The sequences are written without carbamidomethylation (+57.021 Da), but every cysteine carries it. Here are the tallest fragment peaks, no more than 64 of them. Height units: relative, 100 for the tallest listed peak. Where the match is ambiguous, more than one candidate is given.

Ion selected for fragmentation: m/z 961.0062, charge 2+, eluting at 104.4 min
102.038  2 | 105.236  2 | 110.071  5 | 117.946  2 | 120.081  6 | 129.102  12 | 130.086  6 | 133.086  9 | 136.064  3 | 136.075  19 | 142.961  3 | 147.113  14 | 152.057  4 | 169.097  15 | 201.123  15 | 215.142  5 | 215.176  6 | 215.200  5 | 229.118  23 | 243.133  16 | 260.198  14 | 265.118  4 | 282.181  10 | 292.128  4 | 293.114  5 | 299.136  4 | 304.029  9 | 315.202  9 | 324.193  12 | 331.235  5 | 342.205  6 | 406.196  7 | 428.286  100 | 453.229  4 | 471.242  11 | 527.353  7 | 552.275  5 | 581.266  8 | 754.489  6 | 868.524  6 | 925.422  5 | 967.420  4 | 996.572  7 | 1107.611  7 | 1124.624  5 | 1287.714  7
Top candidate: EVLEYYQQNNLVPAIK
Reliability: firm, 99%
Molecular formula: C88H137N21O27
Calculated mass: 1919.9993 Da
Backbone bonds with an ion: 13 of 15
Taxon: Helicobacter cinaedi
Precursor neutral mass: 1919.998 Da
Residues whose order the peaks leave open: E1-V2, N10-L11
Matched peaks: 129.102 -> y1-H2O, 130.086 -> y1-NH3, 136.075 -> immonium Y, 147.113 -> y1, 169.097 -> int(PA), 201.123 -> a2, 229.118 -> b2, 243.133 -> int(LE), 260.198 -> y2, 265.118 -> int(EY-CO), 282.181 -> int(PAI), 292.128 -> int(YQ), 293.114 -> int(EY), 324.193 -> b3-H2O, 331.235 -> y3, 342.205 -> b3, 406.196 -> int(LEY), 428.286 -> y4, 453.229 -> b4-H2O, 471.242 -> b4, 527.353 -> y5, 754.489 -> y7, 868.524 -> y8, 925.422 -> b7, 996.572 -> y9, 1107.611 -> y10-NH3, 1124.624 -> y10, 1287.714 -> y11

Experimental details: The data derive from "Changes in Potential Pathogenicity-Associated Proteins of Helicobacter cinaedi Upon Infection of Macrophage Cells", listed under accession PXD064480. Sample source (organism): Helicobacter cinaedi CCUG 18818 = ATCC BAA-847. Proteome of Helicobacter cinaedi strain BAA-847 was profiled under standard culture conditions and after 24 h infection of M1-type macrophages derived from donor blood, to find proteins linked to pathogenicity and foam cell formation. Recorded for this sample: strain: ATCC BAA-847. Cleaved with trypsin. Mass spectrometer used: Q Exactive HF.